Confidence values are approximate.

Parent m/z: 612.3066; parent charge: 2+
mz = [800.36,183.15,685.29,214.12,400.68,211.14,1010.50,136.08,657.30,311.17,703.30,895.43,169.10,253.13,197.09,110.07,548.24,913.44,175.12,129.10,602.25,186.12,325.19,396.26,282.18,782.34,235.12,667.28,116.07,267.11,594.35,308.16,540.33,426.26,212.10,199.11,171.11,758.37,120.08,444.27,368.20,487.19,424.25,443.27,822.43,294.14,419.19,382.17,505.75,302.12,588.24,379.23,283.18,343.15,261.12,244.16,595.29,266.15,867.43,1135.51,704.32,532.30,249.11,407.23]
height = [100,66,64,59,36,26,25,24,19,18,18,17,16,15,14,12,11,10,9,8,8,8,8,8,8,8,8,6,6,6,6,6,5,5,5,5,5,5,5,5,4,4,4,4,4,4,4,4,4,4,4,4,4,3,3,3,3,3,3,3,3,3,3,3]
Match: VNPLPTGYEHP
ID confidence: confident, 99%
Calculated monoisotopic mass: 1222.5982 Da | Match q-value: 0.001 | From protein: Cytochrome c oxidase subunit 6A2, mitochondrial (Cox6a2, P43023) | Species: Mus musculus | Precursor neutral mass: 1222.599 Da | Order not shown by the fragments: V1-N2, G7-Y8
Peak identities: y1 (116.07), y2 (253.13), y3 (382.17), y5 (602.25), y6 (703.30), y7 (800.36), y7(2+) (400.68), y8 (913.44), y9 (1010.50), y9(2+) (505.75), b2 (214.12), b3 (311.17), b4 (424.25), y2-18 (235.12), y6-18 (685.29), y6-18(2+) (343.15), y7-18 (782.34), y8-18 (895.43), b2-17 (197.09), b3-17 (294.14), b4-17 (407.23), a2 (186.12), a3 (283.18), a4 (396.26), int PT-28 (171.11), int PL-28 (183.15), int PT (199.11), int PL (211.14), int NP (212.10), int EH (267.11), int NPL (325.19), int PTGY (419.19), int GYEH (487.19), int PTGYE (548.24), Imm-H (110.07), Imm-Y (136.08)

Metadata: Sample: Mus musculus. The sample: genotype: wild type; material: heart; extract: integral membrane fraction (carbonate-extracted); time: adult. The proteins had been digested by trypsin.